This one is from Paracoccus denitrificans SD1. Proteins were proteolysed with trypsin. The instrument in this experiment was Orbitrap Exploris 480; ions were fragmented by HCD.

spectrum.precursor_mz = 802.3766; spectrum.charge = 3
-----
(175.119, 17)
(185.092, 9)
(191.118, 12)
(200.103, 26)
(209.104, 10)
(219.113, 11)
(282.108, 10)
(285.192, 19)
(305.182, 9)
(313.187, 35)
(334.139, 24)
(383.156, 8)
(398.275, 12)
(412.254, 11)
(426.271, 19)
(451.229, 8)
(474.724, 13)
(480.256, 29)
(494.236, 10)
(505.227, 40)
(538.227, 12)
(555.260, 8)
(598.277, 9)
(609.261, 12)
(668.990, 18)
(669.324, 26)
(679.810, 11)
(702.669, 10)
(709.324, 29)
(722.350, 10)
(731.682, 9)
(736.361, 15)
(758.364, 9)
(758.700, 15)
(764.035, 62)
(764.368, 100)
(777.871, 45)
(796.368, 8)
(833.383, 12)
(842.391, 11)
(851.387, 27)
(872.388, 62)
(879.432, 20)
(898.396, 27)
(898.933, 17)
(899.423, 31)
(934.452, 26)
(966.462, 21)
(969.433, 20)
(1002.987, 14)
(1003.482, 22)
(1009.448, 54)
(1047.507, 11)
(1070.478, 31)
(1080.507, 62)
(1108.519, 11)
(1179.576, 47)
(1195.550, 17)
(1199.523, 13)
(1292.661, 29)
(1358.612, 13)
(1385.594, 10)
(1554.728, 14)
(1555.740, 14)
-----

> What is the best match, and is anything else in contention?
DPSTHALEPVYSVHYNDYAAR (99%)

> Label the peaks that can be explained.
- 175.119: y(1)
- 480.256: y(4)
- 709.324: y(6)
- 872.388: y(7)
- 1009.448: y(8)
- 505.227: y(8)++
- 1108.519: y(9)
- 1195.550: y(10)
- 598.277: y(10)++
- 1358.612: y(11)
- 679.810: y(11)++
- 1554.728: y(13)
- 777.871: y(13)++
- 842.391: y(14)++
- 898.933: y(15)++
- 934.452: y(16)++
- 1002.987: y(17)++
- 702.669: y(18)+++
- 731.682: y(19)+++
- 764.035: y(20)+++
- 538.227: b(5)
- 609.261: b(6)
- 722.350: b(7)
- 851.387: b(8)
- 474.724: b(9)++
- 1047.507: b(10)
- 282.108: b(3)-H2O
- 383.156: b(4)-H2O
- 833.383: b(8)-H2O
- 758.364: b(14)-H2O++
- 185.092: a(2)
- 796.368: precursor-H2O+++
- 209.104: internal-HA
- 451.229: internal-HALE
- 494.236: internal-PSTHA
- 764.368: y(20)+++ M+1
- 1003.482: y(17)++ M+1
- 1555.740: y(13) M+1
Likely co-fragmented peptide: GAAILVNSGNANAFTGK, 2+, precursor 802.92. Ions: b(3) 200.103, y(3) 305.182, b(4) 313.187, b(5) 426.271, y(9) 879.432, y(10) 966.462, y(11) 1080.507, y(12) 1179.576, y(13) 1292.661